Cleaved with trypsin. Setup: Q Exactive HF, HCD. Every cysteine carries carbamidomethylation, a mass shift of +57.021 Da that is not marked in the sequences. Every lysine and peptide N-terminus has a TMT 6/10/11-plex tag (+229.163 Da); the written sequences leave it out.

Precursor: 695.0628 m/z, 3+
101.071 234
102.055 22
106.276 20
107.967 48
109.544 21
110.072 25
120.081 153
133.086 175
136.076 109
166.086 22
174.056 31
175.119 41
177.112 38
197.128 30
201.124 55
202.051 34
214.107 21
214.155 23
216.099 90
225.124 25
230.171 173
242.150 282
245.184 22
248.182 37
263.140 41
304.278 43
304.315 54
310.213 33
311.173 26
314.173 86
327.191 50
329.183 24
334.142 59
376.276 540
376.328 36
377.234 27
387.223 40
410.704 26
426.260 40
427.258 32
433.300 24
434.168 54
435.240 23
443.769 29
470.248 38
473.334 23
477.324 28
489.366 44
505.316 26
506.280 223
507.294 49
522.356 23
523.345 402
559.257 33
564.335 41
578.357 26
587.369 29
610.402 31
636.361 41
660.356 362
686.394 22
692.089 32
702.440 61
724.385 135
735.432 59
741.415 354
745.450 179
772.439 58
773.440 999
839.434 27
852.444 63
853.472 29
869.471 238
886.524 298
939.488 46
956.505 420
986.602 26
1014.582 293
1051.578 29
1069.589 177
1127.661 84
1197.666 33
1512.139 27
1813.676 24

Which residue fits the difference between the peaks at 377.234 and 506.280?
The difference is 129.046, which corresponds to glutamate (E), residue mass 129.043.

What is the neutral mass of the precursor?
Computed: 2082.167 Da. Method: (m/z − 1.00728) × 3.

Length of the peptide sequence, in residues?
Residue count: 13.

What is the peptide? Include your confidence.
FEPGILQLSQW(+31.99)FK, 90%

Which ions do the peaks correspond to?
101.071 Q immonium
102.055 E immonium
120.081 F immonium
201.124 internal LS
214.155 internal LQ-CO
216.099 internal SQ
230.171 whole tag
242.150 internal LQ
311.173 internal QLS-H2O
329.183 internal QLS
376.276 y1
377.234 b1
434.168 internal SQW(+31.99)
435.240 y4 2+
470.248 y5-NH3 2+
506.280 b2
523.345 y2
660.356 b4
724.385 y3-NH3
741.415 y3
745.450 a5
773.440 b5
852.444 y4-NH3
869.471 y4
886.524 b6
956.505 y5
1014.582 b7
1051.578 y6-H2O
1069.589 y6
1127.661 b8

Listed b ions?
b1, b2, b4, b5, b6, b7 and b8.

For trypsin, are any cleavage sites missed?
Zero.

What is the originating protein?
Prostaglandin reductase 2 (Ptgr2, Q5BK81), residues 296 to 308 (shared; other genes: 1).